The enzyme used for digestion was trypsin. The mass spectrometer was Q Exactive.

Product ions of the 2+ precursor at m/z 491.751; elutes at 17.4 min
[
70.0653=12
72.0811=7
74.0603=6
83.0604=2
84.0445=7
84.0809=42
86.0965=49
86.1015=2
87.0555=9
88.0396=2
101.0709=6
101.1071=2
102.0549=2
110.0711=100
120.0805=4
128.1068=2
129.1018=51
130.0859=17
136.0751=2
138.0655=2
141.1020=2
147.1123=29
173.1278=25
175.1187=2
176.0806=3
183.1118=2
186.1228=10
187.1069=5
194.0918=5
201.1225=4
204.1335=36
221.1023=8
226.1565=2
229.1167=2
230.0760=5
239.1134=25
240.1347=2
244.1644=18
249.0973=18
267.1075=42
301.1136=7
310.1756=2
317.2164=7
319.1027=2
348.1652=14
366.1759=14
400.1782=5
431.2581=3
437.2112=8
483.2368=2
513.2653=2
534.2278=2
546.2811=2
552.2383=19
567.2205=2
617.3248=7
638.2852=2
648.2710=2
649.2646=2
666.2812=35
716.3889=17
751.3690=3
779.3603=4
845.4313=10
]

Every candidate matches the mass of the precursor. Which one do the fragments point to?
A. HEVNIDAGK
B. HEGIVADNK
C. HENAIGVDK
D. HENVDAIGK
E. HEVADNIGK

E, which is HEVADNIGK. Matches among the b and y ions: 8 for A, 6 for B, 4 for C, 8 for D and 14 for E.

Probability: 0.99
Assignments: H immonium (110.0711), y1-H2O (129.1018), L/I immonium (86.0965), K-NH3 immonium (84.0809), b2 (267.1075), y2 (204.1335), b6 (666.2812), y1 (147.1123), a2 (239.1134), b5 (552.2383), b2-H2O (249.0973), y7 (716.3889), y1-NH3 (130.0859), b3-H2O (348.1652), b3 (366.1759), y8 (845.4313), y2-H2O (186.1228), N immonium (87.0555), b4 (437.2112), V immonium (72.0811), y3 (317.2164), internal-ADN (301.1136), y6 (617.3248), E-H2O immonium (84.0445), y2-NH3 (187.1069), internal-DN (230.0760), internal-VADN (400.1782), internal-EV-CO (201.1225), b7 (779.3603), y4 (431.2581), a7 (751.3690), D immonium (88.0396), a6 (638.2852), E immonium (102.0549), b6-H2O (648.2710), b5-H2O (534.2278), internal-EV (229.1167), K immonium (101.1071), p-NH3++ (483.2368), y5 (546.2811)